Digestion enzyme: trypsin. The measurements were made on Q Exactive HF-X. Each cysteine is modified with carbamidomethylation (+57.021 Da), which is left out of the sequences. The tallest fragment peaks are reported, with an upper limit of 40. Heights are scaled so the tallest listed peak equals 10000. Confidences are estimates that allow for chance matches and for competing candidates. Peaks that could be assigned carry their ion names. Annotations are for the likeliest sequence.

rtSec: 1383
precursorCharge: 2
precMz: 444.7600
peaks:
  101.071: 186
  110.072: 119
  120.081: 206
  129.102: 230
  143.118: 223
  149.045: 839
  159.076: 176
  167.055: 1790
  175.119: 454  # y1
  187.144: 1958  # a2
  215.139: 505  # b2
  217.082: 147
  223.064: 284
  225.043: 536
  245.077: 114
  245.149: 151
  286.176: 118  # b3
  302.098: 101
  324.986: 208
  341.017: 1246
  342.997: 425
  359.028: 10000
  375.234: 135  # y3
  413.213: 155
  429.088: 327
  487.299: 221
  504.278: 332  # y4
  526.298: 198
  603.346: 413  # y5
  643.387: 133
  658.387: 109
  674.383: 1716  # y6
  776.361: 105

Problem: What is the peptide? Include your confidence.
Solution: TLAVETVR
Conf.: almost certain

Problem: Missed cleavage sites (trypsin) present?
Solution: None.